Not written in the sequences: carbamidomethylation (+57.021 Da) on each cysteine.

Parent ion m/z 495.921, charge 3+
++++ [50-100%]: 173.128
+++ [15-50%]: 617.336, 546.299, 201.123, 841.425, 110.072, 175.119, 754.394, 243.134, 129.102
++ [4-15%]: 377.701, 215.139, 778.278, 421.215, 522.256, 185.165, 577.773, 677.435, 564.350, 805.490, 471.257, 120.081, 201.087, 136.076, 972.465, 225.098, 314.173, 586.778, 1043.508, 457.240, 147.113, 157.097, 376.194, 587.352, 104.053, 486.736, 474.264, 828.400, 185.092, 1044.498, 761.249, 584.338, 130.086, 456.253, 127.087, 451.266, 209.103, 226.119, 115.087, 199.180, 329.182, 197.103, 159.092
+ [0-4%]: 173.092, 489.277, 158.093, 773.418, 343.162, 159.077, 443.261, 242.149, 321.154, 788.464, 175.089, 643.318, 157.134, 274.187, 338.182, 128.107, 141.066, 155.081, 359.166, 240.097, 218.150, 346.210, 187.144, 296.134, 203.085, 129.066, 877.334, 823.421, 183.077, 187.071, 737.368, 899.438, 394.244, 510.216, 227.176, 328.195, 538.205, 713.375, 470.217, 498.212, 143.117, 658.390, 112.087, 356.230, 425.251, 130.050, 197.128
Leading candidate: SLIEAMSHAGISNR (0.99)
Chemical formula: C61H104N20O21S | Explained intensity: 65% | Bonds covered: 11 of 13 | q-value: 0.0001 | Precursor neutral mass: 1484.741 Da | Order not fixed by the main ion series: S1-L2, S12-N13
Fragment assignments: y1 at 175.119, y3 at 376.194, y4 at 489.277, y5 at 546.299, y6 at 617.336, y7 at 754.394, y7++ at 377.701, y8 at 841.425, y8++ at 421.215, y9 at 972.465, y9++ at 486.736, y10 at 1043.508, y10++ at 522.256, y11++ at 586.778, y12++ at 643.318, b2 at 201.123, y1-NH3 at 158.093, y3-NH3 at 359.166, y7-NH3 at 737.368, y8-H2O at 823.421, y11-H2O++ at 577.773, a2 at 173.128, AG internal at 129.066, EA-CO internal at 173.092, AM-CO internal at 175.089, EA-H2O internal at 183.077, SH-CO internal at 197.103, LI-CO internal at 199.180, EA internal at 201.087, AM internal at 203.085, HA internal at 209.103, IE-CO internal at 215.139, SH internal at 225.098, LI internal at 227.176, AGI internal at 242.149, IE internal at 243.134, SHA internal at 296.134, IEA internal at 314.173, AGIS internal at 329.182, imm(M) at 104.053, imm(H) at 110.072, imm(R-NH3) at 112.087

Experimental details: Peptides were generated by digestion with trypsin. Acquisition details: instrument Q Exactive, fragmentation HCD.